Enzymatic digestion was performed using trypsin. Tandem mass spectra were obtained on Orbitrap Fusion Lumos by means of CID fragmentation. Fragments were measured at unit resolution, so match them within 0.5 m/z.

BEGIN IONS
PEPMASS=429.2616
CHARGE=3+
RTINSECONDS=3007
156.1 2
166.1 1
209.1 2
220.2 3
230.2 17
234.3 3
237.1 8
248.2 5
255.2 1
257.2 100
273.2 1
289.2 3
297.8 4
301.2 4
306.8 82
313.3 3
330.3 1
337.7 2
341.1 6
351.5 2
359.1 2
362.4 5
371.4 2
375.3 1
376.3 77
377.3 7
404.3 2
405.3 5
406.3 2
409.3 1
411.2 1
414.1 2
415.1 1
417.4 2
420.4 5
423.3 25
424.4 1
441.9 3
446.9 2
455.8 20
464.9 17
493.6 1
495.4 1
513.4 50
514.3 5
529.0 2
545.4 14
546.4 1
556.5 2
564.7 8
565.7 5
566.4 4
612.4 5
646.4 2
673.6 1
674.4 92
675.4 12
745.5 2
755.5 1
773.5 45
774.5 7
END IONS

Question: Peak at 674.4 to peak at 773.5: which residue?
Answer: The residue matching the gap of 99.1 is valine (V), residue mass 99.1.

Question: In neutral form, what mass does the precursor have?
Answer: (m/z − 1.00728) × 3 = 1284.763 Da.

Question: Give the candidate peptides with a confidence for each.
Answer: {"(tmt)-AMLEVHK(tmt)": "secure, 98%"}

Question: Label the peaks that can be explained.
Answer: 257.2 y2++; 301.2 b1; 306.8 y3++; 376.3 y1; 377.3 y1 isotope; 423.3 precursor-H2O+++; 455.8 b6++; 513.4 y2; 514.3 y2 isotope; 545.4 b3; 546.4 b3 isotope; 612.4 y3; 674.4 b4; 675.4 b4 isotope; 773.5 b5; 774.5 b5 isotope